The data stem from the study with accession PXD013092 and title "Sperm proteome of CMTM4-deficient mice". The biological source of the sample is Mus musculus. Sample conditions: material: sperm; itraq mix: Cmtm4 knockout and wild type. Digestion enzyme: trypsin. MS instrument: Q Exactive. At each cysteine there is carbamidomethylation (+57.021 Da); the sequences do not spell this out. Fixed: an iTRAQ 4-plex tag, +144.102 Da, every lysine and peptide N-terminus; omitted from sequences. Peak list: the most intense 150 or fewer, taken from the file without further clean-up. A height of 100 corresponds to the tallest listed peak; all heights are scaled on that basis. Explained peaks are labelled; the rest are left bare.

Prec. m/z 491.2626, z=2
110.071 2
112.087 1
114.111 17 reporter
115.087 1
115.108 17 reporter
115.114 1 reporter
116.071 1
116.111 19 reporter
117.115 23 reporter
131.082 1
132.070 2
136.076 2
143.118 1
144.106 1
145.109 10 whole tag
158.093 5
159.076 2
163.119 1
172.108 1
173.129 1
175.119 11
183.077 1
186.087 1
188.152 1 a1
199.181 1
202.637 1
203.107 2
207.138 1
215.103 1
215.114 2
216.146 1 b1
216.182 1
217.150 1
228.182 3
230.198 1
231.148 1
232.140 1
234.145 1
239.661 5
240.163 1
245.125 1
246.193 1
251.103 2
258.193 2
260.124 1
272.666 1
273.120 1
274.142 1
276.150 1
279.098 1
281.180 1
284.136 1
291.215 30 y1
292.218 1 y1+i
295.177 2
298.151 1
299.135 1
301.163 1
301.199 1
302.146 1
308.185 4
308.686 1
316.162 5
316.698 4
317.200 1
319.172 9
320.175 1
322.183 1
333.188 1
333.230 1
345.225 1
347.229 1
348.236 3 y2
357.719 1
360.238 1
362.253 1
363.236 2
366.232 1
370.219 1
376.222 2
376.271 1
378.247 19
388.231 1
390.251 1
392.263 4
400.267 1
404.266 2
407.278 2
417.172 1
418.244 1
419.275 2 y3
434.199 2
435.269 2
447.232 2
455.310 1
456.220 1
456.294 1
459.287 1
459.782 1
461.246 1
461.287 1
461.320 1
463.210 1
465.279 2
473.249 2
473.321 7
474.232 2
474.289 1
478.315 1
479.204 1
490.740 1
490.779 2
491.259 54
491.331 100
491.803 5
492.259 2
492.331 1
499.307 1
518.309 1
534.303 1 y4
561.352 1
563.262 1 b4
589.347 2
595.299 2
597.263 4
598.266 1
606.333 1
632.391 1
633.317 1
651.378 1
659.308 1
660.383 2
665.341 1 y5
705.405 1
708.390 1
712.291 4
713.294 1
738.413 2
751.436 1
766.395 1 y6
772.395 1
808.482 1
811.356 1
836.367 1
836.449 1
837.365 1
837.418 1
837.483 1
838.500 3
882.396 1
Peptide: ATMDAGK - 70%; alternatively SGSGNSGK - 10%
Observed mass: 980.511 Da